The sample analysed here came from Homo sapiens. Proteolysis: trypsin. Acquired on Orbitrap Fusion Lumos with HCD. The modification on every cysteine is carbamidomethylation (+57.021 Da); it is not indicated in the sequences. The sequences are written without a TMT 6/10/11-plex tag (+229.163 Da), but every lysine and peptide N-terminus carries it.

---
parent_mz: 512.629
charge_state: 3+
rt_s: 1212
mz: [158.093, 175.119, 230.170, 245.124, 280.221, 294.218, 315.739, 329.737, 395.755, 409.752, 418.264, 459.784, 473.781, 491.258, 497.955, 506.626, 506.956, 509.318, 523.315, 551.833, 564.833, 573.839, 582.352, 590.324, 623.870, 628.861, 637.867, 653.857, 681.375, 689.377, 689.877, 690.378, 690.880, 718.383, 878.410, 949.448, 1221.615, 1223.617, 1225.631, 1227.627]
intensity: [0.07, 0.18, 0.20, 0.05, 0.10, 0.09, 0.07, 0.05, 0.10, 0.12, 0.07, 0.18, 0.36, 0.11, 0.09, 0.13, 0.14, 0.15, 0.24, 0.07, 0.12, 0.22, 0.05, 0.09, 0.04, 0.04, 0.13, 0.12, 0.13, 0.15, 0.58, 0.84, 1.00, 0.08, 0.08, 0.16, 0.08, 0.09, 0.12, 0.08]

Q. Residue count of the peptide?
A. Number of residues: 9.

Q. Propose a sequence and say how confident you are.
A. KACQVTQSR (99%)

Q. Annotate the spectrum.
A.
mz,ion
473.781,b4^2
523.315,b5^2
573.839,b6^2
230.170,cleaved tag
175.119,y1
949.448,y8
506.956,p-NH3^3
506.626,p-H2O^3
637.867,b7^2
564.833,b6-H2O^2
409.752,b3^2
491.258,y4
294.218,b1^2
590.324,y5
718.383,y6
878.410,y7
158.093,y1-NH3
245.124,y2-NH3
329.737,b2^2
628.861,b7-H2O^2

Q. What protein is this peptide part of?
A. Dr1-associated corepressor (DRAP1, Q14919), residues 52 to 60.

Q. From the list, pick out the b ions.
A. b1, b2, b3, b4, b5, b6 and b7.

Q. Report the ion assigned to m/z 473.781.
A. That's b4^2 at m/z 473.781, in other words the first 4 residues (KACQ), charge 2+.

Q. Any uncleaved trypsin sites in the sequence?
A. 1, C-terminal to K1.